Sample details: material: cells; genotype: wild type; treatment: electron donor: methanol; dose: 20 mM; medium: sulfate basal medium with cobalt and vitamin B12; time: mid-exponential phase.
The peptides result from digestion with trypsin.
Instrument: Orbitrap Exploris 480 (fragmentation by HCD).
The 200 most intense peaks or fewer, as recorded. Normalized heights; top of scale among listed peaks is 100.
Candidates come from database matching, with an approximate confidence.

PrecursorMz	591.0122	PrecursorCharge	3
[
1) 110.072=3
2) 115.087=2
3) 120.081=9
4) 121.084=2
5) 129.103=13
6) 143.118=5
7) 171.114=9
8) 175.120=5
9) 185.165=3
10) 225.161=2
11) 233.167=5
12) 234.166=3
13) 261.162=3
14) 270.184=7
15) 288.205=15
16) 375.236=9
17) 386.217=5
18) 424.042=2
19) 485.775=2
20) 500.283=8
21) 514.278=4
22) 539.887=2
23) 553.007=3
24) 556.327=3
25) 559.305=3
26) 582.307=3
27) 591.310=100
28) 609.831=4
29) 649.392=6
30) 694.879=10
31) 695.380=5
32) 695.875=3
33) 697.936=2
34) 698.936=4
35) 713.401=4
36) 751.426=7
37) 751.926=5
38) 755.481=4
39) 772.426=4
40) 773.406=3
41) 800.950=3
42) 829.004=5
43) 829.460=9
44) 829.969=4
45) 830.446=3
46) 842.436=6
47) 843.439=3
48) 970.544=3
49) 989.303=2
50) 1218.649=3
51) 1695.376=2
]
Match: IGVLGLTFKENVPDLR - confident
PTMs: none | Chemical formula: C81H135N21O23 | Precursor mass error: +6.1 ppm | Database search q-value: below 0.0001 | Residues whose order the peaks leave open: G5-L6, N11-V12, P13-D14
Peak annotations: 120.081 imm. F, 121.084 imm. F iso1, 143.118 a2+, 171.114 b2+, 175.120 y1+, 270.184 b3+, 288.205 y2+, 485.775 y8++, 500.283 y4+, 559.305 y9++, 609.831 y10++, 694.879 y12++, 695.380 y12++ iso1, 695.875 y12++ iso2, 713.401 y6+, 751.426 y13++, 751.926 y13++ iso1, 800.950 y14++, 829.460 y15++, 829.969 y15++ iso1, 842.436 y7+, 843.439 y7+ iso1, 970.544 y8+, 1218.649 y10+